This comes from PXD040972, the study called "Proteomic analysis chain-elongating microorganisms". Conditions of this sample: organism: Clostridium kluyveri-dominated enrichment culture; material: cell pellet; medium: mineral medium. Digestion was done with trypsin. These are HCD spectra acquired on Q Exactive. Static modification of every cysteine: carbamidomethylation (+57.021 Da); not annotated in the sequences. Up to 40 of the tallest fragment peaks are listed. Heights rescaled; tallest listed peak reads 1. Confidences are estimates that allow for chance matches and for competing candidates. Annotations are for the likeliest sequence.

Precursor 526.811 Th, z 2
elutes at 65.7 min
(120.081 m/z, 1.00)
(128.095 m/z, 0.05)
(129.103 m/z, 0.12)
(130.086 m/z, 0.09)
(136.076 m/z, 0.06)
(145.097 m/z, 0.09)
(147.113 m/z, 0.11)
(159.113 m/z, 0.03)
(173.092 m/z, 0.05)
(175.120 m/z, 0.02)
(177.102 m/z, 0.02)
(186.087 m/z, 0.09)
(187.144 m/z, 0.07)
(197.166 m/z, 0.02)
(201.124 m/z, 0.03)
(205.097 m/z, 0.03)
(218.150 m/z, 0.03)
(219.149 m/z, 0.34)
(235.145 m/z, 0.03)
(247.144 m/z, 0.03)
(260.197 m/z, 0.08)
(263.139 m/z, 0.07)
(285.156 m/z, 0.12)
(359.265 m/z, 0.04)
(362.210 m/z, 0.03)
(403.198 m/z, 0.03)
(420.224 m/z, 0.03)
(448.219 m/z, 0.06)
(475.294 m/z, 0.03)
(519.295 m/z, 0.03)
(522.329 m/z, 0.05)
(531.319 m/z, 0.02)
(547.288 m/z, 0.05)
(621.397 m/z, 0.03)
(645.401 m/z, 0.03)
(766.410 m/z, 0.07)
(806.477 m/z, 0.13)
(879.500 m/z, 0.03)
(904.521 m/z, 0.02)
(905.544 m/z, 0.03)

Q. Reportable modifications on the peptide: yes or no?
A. Modifications to report: none.

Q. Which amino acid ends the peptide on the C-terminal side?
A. It is lysine (K).

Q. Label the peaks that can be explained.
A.
147.113: y_1 +K
260.197: y_2 +L
359.265: y_3 +V
522.329: y_4 +Y
621.397: y_5 +V
806.477: y_7 +GQ
905.544: y_8 +V
247.144: b_2 +FV
129.103: y_1-H2O
130.086: y_1-NH3
219.149: a_2
186.087: GQ internal
235.145: VY-CO internal
263.139: VY internal
285.156: VGQ internal
362.210: VYV internal
448.219: GQVY internal
475.294: VYVL internal
120.081: immonium F
136.076: immonium Y

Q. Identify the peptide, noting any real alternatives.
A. FVGQVYVLK
Confidence: 99%